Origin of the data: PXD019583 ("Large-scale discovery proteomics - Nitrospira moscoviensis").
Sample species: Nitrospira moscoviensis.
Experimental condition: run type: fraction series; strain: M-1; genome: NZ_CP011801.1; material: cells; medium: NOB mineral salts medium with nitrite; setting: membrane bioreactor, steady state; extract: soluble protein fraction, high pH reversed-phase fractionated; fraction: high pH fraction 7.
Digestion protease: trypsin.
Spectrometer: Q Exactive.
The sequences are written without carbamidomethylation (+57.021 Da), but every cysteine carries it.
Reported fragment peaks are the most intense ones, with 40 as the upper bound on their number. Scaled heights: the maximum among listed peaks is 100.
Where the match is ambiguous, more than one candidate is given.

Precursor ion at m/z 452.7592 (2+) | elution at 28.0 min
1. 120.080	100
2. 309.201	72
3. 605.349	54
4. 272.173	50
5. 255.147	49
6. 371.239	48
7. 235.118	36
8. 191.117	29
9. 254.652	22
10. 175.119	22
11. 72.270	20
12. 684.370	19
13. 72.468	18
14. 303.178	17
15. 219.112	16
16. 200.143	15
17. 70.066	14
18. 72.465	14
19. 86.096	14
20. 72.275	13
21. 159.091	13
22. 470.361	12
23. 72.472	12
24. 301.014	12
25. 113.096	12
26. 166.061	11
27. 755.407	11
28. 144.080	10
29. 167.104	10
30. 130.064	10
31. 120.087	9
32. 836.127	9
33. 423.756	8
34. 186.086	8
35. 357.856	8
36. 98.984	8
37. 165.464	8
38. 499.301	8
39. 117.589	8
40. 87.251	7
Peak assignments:
175.119: y1 +R
371.239: y3 +PV
254.652: y4^2+ +H
605.349: y5 +P
303.178: y5^2+
272.173: a2
70.066: imm(P)
86.096: imm(L/I)
159.091: imm(W)
Call: WLPHPVR
Confidence: 95%
Other candidates: n/a
Modified residues: none
Theoretical neutral mass: 903.5079 Da
Mass error: -4.5 ppm
Share of listed intensity explained: 30%
Cleavages seen: 4 of 6
From protein: Cobalamin biosynthesis protein CobD (cobD, A0A0K2GBL2)
Location: 21-27
Taxon: Nitrospira moscoviensis
Precursor neutral mass: 903.504 Da
Residues whose order the peaks leave open: W1-L2, P5-V6